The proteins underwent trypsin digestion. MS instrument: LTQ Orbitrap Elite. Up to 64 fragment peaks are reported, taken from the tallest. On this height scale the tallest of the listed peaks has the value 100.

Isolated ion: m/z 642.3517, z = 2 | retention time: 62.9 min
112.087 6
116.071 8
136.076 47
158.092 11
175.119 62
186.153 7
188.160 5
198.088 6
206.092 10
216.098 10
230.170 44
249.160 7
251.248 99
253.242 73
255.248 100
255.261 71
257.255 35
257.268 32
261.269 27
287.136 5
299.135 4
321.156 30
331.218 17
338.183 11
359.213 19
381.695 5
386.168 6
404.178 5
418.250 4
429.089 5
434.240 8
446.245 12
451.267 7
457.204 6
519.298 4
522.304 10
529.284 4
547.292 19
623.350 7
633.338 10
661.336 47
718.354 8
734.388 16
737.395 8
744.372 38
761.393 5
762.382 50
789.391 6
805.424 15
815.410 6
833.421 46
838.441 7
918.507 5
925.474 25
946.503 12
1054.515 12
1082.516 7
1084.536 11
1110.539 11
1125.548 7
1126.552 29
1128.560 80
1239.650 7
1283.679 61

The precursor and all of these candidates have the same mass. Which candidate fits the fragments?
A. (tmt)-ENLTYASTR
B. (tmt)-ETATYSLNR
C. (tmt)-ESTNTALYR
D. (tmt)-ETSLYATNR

(tmt)-ESTNTALYR, option C. b and y ions matched: 4 for A, 3 for B, 15 for C and 5 for D.

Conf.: high
Marked peaks:
175.119: y1
1283.679: parent
762.382: b5
661.336: b4
136.076: immonium Y
833.421: b6
230.170: tag ion
744.372: b5-H2O
321.156: y2-NH3
925.474: y8
359.213: b1
547.292: b3
331.218: a1
734.388: a5
805.424: a6
446.245: b2
946.503: b7
158.092: y1-NH3
338.183: y2
633.338: parent-H2O^2
522.304: y4
737.395: y6
434.240: y3-NH3
838.441: y7
623.350: y5
451.267: y3
112.087: immonium R-NH3
815.410: b6-H2O
287.136: NTA internal
918.507: a7
404.178: STNT internal
519.298: a3
418.250: a2
529.284: b3-H2O